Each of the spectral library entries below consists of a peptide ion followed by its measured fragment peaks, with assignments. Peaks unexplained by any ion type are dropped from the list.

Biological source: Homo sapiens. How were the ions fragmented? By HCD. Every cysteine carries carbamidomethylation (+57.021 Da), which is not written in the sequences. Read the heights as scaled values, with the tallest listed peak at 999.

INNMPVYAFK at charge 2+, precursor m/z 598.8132
120.081 27 [immonium F]
129.103 40 [y1-H2O]
130.087 48 [y1-NH3]
147.113 95 [y1]
169.134 38 [int. PV-CO]
197.130 30 [int. PV]
200.141 39 [a2]
211.109 181 [b2-NH3]
218.097 45 [int. NM-CO]
228.136 541 [b2]
229.094 122 [int. NN]
246.092 26 [int. NM]
294.183 101 [y2]
314.185 16 [a3]
324.168 31 [b3-H2O]
325.152 156 [b3-NH3]
342.179 425 [b3]
360.136 73 [int. NNM]
365.220 125 [y3]
431.233 99 [int. PVYA]
445.225 14 [a4]
473.221 41 [b4]
528.285 137 [y4]
578.300 58 [int. PVYAF]
627.351 33 [y5]
724.407 999 [y6]
855.450 157 [y7]
952.470 27 [y8-NH3]
969.491 312 [y8]
970.494 345 [y8 iso1]
1050.506 11 [b9]
1066.501 46 [y9-NH3]
1083.541 92 [y9]
ID confidence: high

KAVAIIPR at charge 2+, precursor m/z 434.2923
143.118 32 [int. AV-CO]
171.112 44 [int. AV]
172.144 13 [a2]
175.118 45 [y1]
182.128 63 [b2-H2O]
183.113 114 [b2-NH3]
200.139 101 [b2]
242.149 35 [int. AVA]
255.144 173 [y2-NH3]
271.212 25 [a3]
272.171 136 [y2]
281.196 89 [b3-H2O]
282.178 38 [b3-NH3]
284.196 35 [int. VAI]
299.207 78 [b3]
342.248 10 [a4]
353.217 28 [b4-NH3]
355.233 44 [int. AVAI]
368.228 32 [y3-NH3]
370.243 48 [b4]
385.255 134 [y3]
397.280 11 [int. VAII]
425.284 21 [prec-H2O^2]
425.778 112 [prec-NH3^2]
483.329 32 [b5]
498.339 301 [y4]
569.376 751 [y5]
596.408 20 [b6]
668.443 960 [y6]
739.480 999 [y7]
ID confidence: high